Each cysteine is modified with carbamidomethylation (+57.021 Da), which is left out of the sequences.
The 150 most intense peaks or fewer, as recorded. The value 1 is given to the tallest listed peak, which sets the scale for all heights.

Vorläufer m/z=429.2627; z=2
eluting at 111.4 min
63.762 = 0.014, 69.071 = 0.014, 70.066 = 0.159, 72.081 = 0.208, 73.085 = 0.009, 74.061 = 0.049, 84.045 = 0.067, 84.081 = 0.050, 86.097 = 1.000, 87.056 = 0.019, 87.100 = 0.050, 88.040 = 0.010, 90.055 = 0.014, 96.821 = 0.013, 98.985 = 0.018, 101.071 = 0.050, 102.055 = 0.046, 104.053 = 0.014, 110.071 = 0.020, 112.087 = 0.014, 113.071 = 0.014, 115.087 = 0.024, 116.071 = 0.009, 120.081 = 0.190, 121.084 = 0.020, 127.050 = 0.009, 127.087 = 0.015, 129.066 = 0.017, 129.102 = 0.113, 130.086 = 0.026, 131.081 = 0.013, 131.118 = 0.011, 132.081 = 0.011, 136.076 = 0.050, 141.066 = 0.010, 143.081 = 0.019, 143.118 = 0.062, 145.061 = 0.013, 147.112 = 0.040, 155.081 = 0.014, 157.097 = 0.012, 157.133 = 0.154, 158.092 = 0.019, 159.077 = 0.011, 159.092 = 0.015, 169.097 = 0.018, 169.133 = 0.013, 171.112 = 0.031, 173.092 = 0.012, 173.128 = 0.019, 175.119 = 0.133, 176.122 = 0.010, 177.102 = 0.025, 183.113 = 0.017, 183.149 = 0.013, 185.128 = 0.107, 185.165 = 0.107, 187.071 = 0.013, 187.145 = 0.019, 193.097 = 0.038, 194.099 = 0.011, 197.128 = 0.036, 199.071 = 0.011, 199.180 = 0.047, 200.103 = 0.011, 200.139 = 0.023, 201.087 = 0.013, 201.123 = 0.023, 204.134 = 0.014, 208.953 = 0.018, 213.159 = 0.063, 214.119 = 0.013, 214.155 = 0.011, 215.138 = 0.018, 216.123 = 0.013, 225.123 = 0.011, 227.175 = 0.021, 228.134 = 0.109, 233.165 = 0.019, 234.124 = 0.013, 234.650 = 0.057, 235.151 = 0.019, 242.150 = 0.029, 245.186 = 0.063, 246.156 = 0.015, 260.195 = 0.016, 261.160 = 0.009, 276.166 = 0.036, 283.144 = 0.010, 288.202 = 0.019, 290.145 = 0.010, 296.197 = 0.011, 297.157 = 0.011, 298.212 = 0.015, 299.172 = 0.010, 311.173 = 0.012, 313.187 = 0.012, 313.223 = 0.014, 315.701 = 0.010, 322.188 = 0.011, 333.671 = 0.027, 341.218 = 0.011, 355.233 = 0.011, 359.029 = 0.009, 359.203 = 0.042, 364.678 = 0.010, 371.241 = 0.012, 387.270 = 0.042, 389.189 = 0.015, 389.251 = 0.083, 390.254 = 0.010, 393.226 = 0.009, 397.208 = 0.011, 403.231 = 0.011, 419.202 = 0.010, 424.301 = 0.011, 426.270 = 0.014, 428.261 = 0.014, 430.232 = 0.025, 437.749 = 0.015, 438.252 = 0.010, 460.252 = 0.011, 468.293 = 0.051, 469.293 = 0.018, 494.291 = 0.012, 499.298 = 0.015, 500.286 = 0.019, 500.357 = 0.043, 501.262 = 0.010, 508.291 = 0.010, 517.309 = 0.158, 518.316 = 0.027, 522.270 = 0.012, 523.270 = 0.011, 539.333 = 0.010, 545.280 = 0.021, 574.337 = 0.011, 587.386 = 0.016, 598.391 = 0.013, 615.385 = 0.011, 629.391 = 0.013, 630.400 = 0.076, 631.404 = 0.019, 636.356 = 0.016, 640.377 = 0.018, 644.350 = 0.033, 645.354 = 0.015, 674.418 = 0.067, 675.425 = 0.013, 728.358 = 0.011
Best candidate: GGLLQLTR
P(correct): 95%
Mods: none
Monoisotopic mass: 856.5131 Da
Explained intensity: 36%
Bond coverage: 5 of 7
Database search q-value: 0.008
Observed mass: 856.511 Da
Residues the ladder does not order: G1-L3
Assigned peaks: y1 = 175.12, y2 = 276.17, y3 = 389.25, y4 = 517.31, y5 2+ = 315.70, b3 = 228.13, b4 = 341.22, y1-NH3 = 158.09, y3-H2O = 371.24, y4-H2O = 499.30, y4-NH3 = 500.29, a2 = 87.06, a3 = 200.14, a4 = 313.22, internal LLQ = 355.23, Imm-T = 74.06, Imm-Q-NH3 = 84.05, Imm-L/I = 86.10, Imm-Q = 101.07, Imm-R-NH3 = 112.09, Imm-L/I M+1 = 87.10, y1 M+1 = 176.12, y3 M+1 = 390.25, y4 M+1 = 518.32

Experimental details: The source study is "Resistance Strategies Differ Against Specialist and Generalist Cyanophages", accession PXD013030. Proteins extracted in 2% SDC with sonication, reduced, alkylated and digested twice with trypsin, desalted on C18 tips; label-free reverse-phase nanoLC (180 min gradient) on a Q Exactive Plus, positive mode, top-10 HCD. Experimental condition: organism: Synechococcus; treatment: cyanophage infection. Cleavage enzyme: trypsin. The peptide ions were fragmented by HCD.